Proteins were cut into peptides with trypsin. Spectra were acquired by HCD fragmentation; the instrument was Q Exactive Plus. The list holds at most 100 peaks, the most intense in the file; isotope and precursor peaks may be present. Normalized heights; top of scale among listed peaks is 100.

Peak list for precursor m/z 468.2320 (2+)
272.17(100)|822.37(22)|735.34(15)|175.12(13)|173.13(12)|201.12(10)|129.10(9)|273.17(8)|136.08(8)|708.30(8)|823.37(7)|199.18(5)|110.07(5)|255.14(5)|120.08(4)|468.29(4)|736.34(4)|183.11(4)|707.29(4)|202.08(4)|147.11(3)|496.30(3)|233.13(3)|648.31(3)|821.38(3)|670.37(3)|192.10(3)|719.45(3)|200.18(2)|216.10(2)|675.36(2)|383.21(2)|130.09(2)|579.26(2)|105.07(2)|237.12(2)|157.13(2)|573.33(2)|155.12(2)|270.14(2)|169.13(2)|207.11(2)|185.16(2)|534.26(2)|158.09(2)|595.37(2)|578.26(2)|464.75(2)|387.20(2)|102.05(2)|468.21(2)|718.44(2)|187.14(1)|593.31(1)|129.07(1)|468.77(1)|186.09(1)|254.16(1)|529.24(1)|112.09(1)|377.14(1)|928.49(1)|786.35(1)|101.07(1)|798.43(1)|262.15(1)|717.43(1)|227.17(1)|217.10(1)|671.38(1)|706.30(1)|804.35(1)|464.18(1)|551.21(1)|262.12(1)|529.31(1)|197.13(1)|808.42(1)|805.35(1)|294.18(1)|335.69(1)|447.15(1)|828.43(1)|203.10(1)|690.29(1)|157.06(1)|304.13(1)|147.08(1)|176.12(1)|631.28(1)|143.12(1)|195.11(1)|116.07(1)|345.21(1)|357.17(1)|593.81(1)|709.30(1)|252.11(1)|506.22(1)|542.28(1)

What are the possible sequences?
ISSNFDPR, secure

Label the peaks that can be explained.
{"112.09": "immonium R-NH3", "120.08": "immonium F", "158.09": "y1-NH3", "173.13": "a2", "175.12": "y1", "176.12": "y1 13C", "183.11": "b2-H2O", "201.12": "b2", "202.08": "SN internal", "254.16": "y2-H2O", "255.14": "y2-NH3", "262.12": "NF internal", "270.14": "b3-H2O", "272.17": "y2", "273.17": "y2 13C", "377.14": "NFD internal", "387.20": "y3", "464.18": "SNFD internal", "534.26": "y4", "631.28": "y5-NH3", "648.31": "y5", "735.34": "y6", "736.34": "y6 13C", "822.37": "y7", "823.37": "y7 13C"}

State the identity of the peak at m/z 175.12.
m/z 175.12 is y1: the last residue (R), charge 1+.

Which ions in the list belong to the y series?
y1, y2, y3, y4, y5, y6 and y7.